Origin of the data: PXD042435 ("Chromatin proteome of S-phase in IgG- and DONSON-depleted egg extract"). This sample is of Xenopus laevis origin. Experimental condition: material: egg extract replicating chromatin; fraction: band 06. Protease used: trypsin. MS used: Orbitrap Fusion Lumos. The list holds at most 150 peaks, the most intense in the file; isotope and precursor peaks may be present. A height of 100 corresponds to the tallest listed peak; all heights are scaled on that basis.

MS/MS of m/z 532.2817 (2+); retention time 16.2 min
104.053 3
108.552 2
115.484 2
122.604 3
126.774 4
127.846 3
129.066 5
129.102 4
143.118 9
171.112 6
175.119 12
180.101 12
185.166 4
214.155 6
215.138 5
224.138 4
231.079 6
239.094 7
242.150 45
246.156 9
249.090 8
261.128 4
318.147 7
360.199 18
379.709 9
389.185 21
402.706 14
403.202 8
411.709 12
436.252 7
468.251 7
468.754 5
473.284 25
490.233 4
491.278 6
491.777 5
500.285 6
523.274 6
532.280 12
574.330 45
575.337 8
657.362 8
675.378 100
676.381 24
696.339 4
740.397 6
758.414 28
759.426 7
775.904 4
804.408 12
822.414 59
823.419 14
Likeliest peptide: AGIM[Oxidation]TTLNAR
P(correct): 99%
Elemental formula: C43H78N14O15S
Precursor error: -0.3 ppm
Share of listed intensity explained: 88%
Cleavages seen: 8 of 9
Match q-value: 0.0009
Order not shown by the fragments: A1-G2
Annotation: immonium M (104.053); b2+ (129.066); internal-GI-CO (143.118); internal-GI (171.112); y1+ (175.119); a3+ (214.155); internal-TL (215.138); b3-H2O+ (224.138); internal-M[Oxidation]T-H2O (231.079); b3+ (242.150); y2+ (246.156); internal-M[Oxidation]T (249.090); internal-IM[Oxidation] (261.128); internal-GIM[Oxidation] (318.147); y3+ (360.199); y7-CH4SO++ (379.709); b4+ (389.185); y7-H2O++ (402.706); y7++ (411.709); y8-CH4SO++ (436.252); y8++ (468.251); y8++ isotope (468.754); y4+ (473.284); b5+ (490.233); precursor-CH4SO++ (500.285); precursor-H2O++ (523.274); precursor++ (532.280); y5+ (574.330); y5+ isotope (575.337); y6-H2O+ (657.362); y6+ (675.378); y6+ isotope (676.381); y7-CH4SO+ (758.414); y7-H2O+ (804.408); y7+ (822.414); y7+ isotope (823.419)